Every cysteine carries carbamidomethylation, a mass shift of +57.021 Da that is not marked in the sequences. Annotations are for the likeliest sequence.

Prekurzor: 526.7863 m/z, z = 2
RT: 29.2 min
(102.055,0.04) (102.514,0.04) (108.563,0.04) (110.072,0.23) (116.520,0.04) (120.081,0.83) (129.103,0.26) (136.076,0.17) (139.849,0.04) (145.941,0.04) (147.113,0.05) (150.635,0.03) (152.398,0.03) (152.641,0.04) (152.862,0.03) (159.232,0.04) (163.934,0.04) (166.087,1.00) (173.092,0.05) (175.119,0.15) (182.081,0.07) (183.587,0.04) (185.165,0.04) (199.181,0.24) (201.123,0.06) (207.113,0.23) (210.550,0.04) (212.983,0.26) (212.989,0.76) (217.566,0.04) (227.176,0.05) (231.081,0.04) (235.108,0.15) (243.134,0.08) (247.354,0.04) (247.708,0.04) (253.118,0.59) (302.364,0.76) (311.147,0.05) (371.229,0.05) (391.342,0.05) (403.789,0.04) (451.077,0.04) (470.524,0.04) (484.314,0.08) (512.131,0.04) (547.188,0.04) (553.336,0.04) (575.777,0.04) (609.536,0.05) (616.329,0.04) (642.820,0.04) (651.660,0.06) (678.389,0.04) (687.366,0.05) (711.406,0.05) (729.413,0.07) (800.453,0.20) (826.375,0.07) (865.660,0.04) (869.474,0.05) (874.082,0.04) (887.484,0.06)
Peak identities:
m/z 102.055: immonium E
m/z 120.081: immonium F
m/z 166.087: y1+
m/z 235.108: y2-H2O+
m/z 253.118: y2+
m/z 371.229: b3+
m/z 484.314: b4+
m/z 553.336: b5-H2O+
m/z 711.406: b7-H2O+
m/z 729.413: b7+
m/z 800.453: b8+
m/z 869.474: b9-H2O+
m/z 887.484: b9+
Peptide call: KLEISTGASF
Certainty: 99%
PTMs: none
Calculated mass: 1051.5550 Da
Mass error: +2.9 ppm
Share of listed intensity explained: 40%
Source protein: Lipopolysaccharide assembly protein B (lapB, A0AAN5PF31)

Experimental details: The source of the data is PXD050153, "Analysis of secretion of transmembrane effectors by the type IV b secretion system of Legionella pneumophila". The origin of the sample is Legionella pneumophila. The peptides result from digestion with trypsin. Which instrument and fragmentation? Q Exactive and HCD.